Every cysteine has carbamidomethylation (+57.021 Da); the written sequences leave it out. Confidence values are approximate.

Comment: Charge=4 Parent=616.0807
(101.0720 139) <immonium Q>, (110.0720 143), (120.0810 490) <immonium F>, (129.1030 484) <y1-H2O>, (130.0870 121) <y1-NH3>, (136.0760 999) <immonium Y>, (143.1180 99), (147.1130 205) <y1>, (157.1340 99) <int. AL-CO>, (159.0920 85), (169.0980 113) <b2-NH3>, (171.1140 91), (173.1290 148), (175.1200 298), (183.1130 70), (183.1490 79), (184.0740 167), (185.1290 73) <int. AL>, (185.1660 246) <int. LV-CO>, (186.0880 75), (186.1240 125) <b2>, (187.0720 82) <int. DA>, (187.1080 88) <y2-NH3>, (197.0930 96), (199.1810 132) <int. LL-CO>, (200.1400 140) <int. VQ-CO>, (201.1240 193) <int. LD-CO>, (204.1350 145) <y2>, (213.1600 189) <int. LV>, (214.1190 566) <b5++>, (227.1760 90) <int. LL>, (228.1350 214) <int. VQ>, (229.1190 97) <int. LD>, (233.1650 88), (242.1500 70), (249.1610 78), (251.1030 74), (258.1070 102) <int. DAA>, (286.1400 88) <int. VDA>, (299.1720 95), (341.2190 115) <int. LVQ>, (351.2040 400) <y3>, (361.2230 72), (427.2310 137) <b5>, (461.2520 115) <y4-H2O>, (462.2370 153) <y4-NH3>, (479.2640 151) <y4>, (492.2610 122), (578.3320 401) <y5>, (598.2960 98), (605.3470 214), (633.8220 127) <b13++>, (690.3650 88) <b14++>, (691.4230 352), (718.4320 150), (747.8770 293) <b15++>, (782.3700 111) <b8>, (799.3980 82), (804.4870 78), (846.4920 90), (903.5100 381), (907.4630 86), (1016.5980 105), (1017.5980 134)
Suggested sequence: KGPGSPEEKVDAALDYLLVQFGK [confident]
Bonds covered: 11 of 22
Source protein: Transaldolase (NCU02136, Q7SE40)
Order taken from the database: K1-G2, P3-S5, P6-E8, K9-A13, Y16-L18

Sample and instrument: The sample was obtained from Neurospora crassa. The sample: strain: FGSC 2489; genotype: wild type; medium: Vogel's salts, pre-grown on 2% sucrose; treatment: cellobiose; dose: 0.5%; time: 2 minute. Proteins were digested with trypsin. Spectrometer: Q Exactive.